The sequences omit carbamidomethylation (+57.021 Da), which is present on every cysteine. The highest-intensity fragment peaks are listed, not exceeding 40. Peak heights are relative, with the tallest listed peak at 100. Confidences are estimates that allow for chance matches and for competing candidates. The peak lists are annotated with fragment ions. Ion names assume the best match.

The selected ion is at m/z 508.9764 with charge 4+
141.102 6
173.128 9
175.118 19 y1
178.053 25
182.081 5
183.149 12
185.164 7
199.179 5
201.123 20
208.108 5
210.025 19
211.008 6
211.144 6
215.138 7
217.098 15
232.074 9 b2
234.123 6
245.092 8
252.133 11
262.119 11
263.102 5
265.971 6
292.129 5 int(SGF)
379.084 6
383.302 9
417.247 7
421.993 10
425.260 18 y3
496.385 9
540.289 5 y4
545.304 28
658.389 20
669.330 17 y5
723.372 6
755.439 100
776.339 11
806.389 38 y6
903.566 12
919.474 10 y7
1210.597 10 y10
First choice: ACFDEEASGFIHEDHLR (99%)
Elemental formula: C87H125N25O30S | Theoretical neutral mass: 2031.8745 Da | Bonds covered: 8 of 16 | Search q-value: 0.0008 | Protein match: Myosin regulatory light polypeptide 9 (Myl9, Q9CQ19) | Location: 108-124 | Taxon: Mus musculus | Termini: one end was not made by the enzyme | Order not fixed by the main ion series: A1-C2, F3-A7, S8-F10, H15-L16

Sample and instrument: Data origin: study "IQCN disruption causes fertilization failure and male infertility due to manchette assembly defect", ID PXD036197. The sample is from Mus musculus. Conditions of this sample: strain: C57BL/6J; material: testis; time: 8 weeks of age; extract: calmodulin immunoprecipitation eluate. The sample was digested using trypsin. Instrument = Q Exactive HF. Fragment peaks have been charge-reduced to 1+ wherever their charge could be determined.